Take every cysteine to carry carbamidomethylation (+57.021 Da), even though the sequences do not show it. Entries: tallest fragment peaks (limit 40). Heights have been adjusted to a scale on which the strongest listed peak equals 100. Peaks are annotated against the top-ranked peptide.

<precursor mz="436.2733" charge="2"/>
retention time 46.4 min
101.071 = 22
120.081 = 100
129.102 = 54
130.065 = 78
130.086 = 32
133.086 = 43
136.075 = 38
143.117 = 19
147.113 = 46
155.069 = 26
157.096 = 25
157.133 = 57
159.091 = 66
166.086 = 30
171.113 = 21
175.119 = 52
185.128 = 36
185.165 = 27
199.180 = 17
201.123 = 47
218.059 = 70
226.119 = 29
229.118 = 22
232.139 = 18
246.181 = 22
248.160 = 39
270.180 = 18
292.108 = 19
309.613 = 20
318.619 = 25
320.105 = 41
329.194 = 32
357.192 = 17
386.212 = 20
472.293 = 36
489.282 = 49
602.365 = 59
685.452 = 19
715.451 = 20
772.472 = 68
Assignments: 129.102 (a2), 130.086 (y1-NH3), 147.113 (y1), 157.096 (b2), 159.091 (imm. W), 246.181 (y2), 270.180 (b3), 357.192 (int(LGW)), 489.282 (y4), 602.365 (y5), 715.451 (y6), 772.472 (y7)
Peptide matches:
- VGILGWVK (99%)
Mods: none | Molecular formula: C43H70N10O9 | Error: -0.8 ppm | Intensity explained: 32% | Protein: Omega-6 fatty acid desaturase, chloroplastic (FAD6, P46312) | Residues: 297-304 | Taxon: Arabidopsis thaliana

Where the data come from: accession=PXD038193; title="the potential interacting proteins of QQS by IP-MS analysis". Taxon: Arabidopsis thaliana. The sample was digested using trypsin. Spectra from LTQ, fragmentation method HCD.